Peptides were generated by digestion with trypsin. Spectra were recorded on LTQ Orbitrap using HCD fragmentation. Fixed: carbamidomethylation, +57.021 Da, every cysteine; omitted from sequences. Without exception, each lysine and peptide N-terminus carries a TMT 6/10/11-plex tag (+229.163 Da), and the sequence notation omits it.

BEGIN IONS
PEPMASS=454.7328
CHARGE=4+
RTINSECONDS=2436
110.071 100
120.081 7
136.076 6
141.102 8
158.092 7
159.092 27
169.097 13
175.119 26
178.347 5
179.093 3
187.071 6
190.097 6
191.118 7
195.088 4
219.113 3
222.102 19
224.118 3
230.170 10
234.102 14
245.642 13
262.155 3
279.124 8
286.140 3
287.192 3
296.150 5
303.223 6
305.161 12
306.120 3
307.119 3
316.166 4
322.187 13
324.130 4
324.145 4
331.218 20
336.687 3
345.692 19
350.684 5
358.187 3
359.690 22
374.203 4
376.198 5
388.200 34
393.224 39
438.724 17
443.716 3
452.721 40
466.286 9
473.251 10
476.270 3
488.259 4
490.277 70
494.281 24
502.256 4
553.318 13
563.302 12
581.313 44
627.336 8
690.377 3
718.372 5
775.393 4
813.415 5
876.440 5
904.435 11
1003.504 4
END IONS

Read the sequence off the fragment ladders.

The neutral mass is 1814.902 Da for the 4+ precursor at m/z 454.7328.

From the C-terminus, the y series, with water plus one proton (19.018) as its origin:
y1 175.119: +156.101 = R
y2 322.187: +147.068 = F
y3 393.224: +71.037 = A
y4 490.277: +97.053 = P
y5 627.336: +137.059 = H
y6 813.415: +186.079 = W
End of the y ladder to MH+: 1002.49 = a gap that this step does not resolve

b series | from N-terminus | start H+ (1.007):
b1 331.218: +330.211 = T with the terminal +229.16
b2 494.281: +163.063 = Y
b3 581.313: +87.032 = S
b4 718.372: +137.059 = H
b5 775.393: +57.021 = G
b6 904.435: +129.042 = E
b7 1003.504: +99.069 = V

The peptide assignment is TYSHGEVWHPAFR, for which the calculated mass is 1814.906 Da.

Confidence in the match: high
Annotation: 175.119 is y1; 322.187 is y2; 393.224 is y3; 490.277 is y4; 245.642 is y4^2; 627.336 is y5; 813.415 is y6; 331.218 is b1; 494.281 is b2; 581.313 is b3; 718.372 is b4; 359.690 is b4^2; 775.393 is b5; 388.200 is b5^2; 904.435 is b6; 452.721 is b6^2; 1003.504 is b7; 502.256 is b7^2; 158.092 is y1-NH3; 305.161 is y2-NH3; 376.198 is y3-NH3; 473.251 is y4-NH3; 476.270 is b2-H2O; 563.302 is b3-H2O; 350.684 is b4-H2O^2; 443.716 is b6-H2O^2; 303.223 is a1; 466.286 is a2; 553.318 is a3; 690.377 is a4; 876.440 is a6; 141.102 is int(PA-CO); 169.097 is int(PA); 187.071 is int(GE); 191.118 is int(AF-CO); 195.088 is int(HG); 219.113 is int(AF); 286.140 is int(GEV); 296.150 is int(WH-CO); 306.120 is int(HGE-H2O); 316.166 is int(PAF); 324.130 is int(HGE); 324.145 is int(WH); 110.071 is Imm-H; 120.081 is Imm-F; 136.076 is Imm-Y; 159.092 is Imm-W; 230.170 is tag ion